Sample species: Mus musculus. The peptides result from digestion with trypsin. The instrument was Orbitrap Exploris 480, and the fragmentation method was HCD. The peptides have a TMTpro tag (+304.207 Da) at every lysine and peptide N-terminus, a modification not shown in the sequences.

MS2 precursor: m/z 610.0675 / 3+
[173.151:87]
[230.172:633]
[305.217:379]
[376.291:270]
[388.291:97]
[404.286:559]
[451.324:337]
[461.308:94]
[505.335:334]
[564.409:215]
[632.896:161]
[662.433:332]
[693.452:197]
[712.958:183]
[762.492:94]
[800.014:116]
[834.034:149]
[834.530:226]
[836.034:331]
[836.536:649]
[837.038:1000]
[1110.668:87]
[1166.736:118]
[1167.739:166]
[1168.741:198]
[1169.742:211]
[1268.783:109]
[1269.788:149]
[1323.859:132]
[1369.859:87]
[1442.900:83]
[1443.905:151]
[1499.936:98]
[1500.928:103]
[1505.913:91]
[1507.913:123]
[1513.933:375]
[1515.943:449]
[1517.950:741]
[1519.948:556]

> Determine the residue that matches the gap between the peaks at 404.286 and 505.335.
It works out to 101.049, which fits threonine (T) (residue mass 101.048).

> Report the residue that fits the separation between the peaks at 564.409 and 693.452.
A residue mass of 129.043, that of glutamate (E), matches the observed gap of 129.043.

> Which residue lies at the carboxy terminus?
Lysine, i.e. K.

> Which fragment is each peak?
mz,ion
305.217,intact tag
376.291,a1
404.286,b1
451.324,y1
505.335,b2
564.409,y2
632.896,b6 2+
662.433,y6 2+
693.452,y3
712.958,y7 2+
1323.859,y6

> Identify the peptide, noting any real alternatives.
VTPTKELK (confident)

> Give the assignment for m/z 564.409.
Peak at m/z 564.409, assigned y2: the last 2 residues (LK), charge 1+.

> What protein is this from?
Amphiphysin (Amph, Q7TQF7), residues 309 to 316 (shared; other genes: 1).

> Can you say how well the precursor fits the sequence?
Expected m/z 610.0623; deviation +8.5 ppm.

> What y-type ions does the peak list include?
y1, y2, y3, y6 and y7.